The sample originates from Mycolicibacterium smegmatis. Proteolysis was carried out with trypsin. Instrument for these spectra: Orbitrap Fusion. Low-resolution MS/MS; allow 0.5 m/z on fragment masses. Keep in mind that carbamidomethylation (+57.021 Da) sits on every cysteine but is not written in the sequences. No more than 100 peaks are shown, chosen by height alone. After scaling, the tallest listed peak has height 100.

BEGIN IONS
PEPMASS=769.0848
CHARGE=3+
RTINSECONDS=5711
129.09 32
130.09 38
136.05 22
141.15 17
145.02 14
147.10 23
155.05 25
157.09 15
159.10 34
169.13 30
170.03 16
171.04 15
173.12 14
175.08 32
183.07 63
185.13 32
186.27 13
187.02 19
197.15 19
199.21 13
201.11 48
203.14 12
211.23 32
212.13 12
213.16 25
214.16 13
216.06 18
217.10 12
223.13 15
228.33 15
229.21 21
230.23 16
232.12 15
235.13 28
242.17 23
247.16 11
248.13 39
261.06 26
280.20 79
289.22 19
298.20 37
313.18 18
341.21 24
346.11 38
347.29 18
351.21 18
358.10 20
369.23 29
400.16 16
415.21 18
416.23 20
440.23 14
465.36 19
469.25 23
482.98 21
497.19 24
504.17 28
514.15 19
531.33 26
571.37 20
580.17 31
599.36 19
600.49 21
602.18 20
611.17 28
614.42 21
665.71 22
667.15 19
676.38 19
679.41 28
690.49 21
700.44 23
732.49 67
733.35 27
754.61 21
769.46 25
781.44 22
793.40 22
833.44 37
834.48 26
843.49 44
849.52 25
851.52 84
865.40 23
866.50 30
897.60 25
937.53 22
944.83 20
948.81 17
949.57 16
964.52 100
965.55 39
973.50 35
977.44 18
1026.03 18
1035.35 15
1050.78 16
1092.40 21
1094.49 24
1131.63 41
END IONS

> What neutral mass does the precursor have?
The m/z less the proton mass (1.00728), all multiplied by 3, is 2304.233 Da.

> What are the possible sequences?
  LDVHDVTAIPLSALQGDNVVTK (high, 99%)

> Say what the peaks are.
- 129.09: y1-H2O
- 130.09: y1-NH3
- 147.10: y1
- 201.11: a2
- 229.21: b2
- 248.13: y2
- 482.98: b9²⁺
- 531.33: b10²⁺
- 580.17: b5
- 667.15: b13²⁺
- 679.41: b6
- 732.49: y7
- 733.35: y7 13C
- 833.44: b8-H2O
- 851.52: b8
- 964.52: b9
- 965.55: b9 13C
- 973.50: y9
- 1131.63: y11

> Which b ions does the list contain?
b2, b5, b6, b8, b9, b10 and b13.